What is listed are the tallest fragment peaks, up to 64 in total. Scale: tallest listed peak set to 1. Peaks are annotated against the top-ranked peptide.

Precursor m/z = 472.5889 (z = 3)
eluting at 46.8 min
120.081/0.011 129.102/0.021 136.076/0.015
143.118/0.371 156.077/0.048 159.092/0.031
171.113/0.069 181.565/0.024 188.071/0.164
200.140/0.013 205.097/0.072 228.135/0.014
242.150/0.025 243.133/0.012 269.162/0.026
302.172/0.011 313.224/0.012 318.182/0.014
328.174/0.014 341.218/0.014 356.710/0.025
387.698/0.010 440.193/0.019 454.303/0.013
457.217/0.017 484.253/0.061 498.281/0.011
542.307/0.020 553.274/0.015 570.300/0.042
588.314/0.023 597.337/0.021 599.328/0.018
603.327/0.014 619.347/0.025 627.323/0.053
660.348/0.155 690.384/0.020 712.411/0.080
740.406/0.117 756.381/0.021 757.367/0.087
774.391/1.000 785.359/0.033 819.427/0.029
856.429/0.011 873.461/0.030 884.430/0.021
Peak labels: 136.076 imm. Y; 156.077 y1; 269.162 y2; 484.253 y4; 597.337 y5; 619.347 b5; 690.384 b6; 819.427 b7
Ranking:
- KVLYDAEISQIH [probable, 90%]
Modifications: none | Monoisotopic mass: 1414.7456 Da | Error: -0.5 ppm | Protein: Keratin, type II cytoskeletal 2 epidermal (KRT2, P35908) | Location: 314-325 | Precursor neutral mass: 1414.745 Da | Peptide ends: one end was not made by the enzyme

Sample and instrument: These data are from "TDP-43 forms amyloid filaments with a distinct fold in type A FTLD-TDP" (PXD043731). Sample from Homo sapiens. Enzyme: chymotrypsin. Note that the data were acquired on Orbitrap Eclipse with HCD fragmentation.